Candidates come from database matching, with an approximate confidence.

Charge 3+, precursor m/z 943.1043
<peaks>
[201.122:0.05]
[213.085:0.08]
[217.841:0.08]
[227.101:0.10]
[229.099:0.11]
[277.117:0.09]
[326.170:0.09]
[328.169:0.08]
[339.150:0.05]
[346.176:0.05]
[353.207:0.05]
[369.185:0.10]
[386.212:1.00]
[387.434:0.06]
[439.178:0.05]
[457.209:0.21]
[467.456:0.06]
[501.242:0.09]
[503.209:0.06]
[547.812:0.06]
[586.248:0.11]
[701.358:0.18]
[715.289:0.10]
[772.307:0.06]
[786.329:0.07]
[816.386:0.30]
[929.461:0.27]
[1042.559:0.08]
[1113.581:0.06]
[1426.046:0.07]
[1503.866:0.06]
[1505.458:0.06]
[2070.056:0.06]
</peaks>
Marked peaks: 386.212 (y3 +PNR) | 501.242 (y4 +D) | 701.358 (y6 +TV) | 816.386 (y7 +D) | 929.461 (y8 +L) | 1042.559 (y9 +I) | 1113.581 (y10 +A) | 326.170 (b3 +DLP) | 457.209 (b4 +M) | 369.185 (y3-NH3) | 201.122 (a2) | 213.085 (internal-PD) | 227.101 (internal-EP) | 229.099 (internal-PM) | 277.117 (internal-EF) | 328.169 (internal-PMV) | 439.178 (internal-EPDP) | 503.209 (internal-PEFE) | 586.248 (internal-PMVEE) | 715.289 (internal-PDPEFE)
Suggested sequence: DLPMVEEGEPDPEFEAILDTVDPNR - 0.90
Molecular formula: C122H187N29O46S | Theoretical neutral mass: 2826.2906 Da | Precursor mass error: +0.2 ppm | Bond coverage: 9 of 24 | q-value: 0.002 | Specificity: one end was not made by the enzyme | Residues whose order the peaks leave open: D1-P3, V5-E15, T20-V21, P23-R25

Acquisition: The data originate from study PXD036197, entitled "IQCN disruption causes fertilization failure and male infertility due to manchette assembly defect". Organism of origin: Mus musculus. Sample details: strain: C57BL/6J; material: testis; time: 8 weeks of age; extract: calmodulin immunoprecipitation eluate. Protease for the digest: trypsin. Spectra from Q Exactive HF. Multiply charged fragments may be listed at their singly charged m/z, since the data were charge-deconvoluted.